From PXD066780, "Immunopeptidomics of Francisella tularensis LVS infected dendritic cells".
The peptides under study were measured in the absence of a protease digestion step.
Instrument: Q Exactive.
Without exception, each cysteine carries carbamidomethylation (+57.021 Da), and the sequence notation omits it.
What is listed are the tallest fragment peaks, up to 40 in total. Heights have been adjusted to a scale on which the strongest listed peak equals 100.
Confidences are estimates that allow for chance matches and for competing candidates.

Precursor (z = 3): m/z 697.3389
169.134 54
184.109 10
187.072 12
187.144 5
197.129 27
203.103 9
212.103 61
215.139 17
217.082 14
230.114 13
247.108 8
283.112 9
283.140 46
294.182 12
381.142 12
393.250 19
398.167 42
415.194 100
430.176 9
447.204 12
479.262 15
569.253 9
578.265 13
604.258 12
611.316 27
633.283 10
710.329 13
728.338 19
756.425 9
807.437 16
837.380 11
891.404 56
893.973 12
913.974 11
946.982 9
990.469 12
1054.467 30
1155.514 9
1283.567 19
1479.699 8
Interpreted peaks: 169.134 (PV-CO internal), 184.109 (NP-CO internal), 187.072 (y2-NH3), 197.129 (PV internal), 212.103 (NP internal), 230.114 (TQ internal), 283.140 (PNA internal), 294.182 (PVP internal), 393.250 (PVPV internal), 398.167 (y4-NH3), 415.194 (y4), 430.176 (b4-NH3), 447.204 (b4), 479.262 (PVPNA internal), 569.253 (b10-H2O++), 578.265 (b10++), 611.316 (y6), 633.283 (b11-H2O++), 710.329 (b7-H2O), 728.338 (b7), 807.437 (y8), 891.404 (b8), 990.469 (b9-CH4SO), 1054.467 (b9), 1155.514 (b10), 1283.567 (b11), 1479.699 (b13)
Peptide: KGM[Oxidation]NPPSYYTQPVPVPNAN (confidence 90%)
Formula: C93H140N24O29S
Explained intensity: 83%
Backbone bonds with an ion: 8 of 18
Taxon: Mus musculus
Order not fixed by the main ion series: K1-N4, P5-S7, P12-V13, P14-V15, P16-N19